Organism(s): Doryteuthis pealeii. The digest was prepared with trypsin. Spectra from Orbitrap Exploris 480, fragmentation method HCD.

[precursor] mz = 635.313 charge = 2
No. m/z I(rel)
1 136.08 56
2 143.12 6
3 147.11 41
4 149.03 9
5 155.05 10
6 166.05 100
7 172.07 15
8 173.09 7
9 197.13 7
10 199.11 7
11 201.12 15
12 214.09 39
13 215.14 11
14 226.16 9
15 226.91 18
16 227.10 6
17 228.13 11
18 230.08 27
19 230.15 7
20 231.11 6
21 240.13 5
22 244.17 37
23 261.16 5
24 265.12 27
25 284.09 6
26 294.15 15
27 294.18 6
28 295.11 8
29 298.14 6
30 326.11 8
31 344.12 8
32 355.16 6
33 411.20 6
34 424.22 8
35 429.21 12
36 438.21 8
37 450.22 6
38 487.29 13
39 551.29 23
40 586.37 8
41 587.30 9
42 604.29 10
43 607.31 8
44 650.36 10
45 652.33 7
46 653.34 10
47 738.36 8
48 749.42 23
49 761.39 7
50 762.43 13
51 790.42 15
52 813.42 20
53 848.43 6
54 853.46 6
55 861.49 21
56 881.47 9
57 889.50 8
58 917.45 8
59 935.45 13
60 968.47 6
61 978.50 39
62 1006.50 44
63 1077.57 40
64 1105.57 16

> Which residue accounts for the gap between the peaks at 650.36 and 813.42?
They sit 163.06 apart, and that matches tyrosine (Y) (residue mass 163.06).

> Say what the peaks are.
147.11 = y1 +K | 294.15 = y2 +M(ox) | 551.29 = y5 +GSI | 650.36 = y6 +V | 813.42 = y7 +Y | 230.08 = b3 +GGD | 344.12 = b5 +GG | 230.15 = y2-CH4SO | 487.29 = y5-CH4SO | 749.42 = y7-CH4SO | 326.11 = b5-H2O | 228.13 = internal GGI | 136.08 = imm. Y

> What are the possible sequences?
1. GGDGGIYVGSIM(ox)K | 99%

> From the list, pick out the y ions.
y1, y2, y5, y6 and y7.

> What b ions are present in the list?
b3 and b5.

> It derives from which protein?
Dishevelled (Dvl, A0A8E6P5F4), residues 14 to 26.

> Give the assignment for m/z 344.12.
At m/z 344.12 the ion is b5, which denotes the first 5 residues (GGDGG), charge 1+.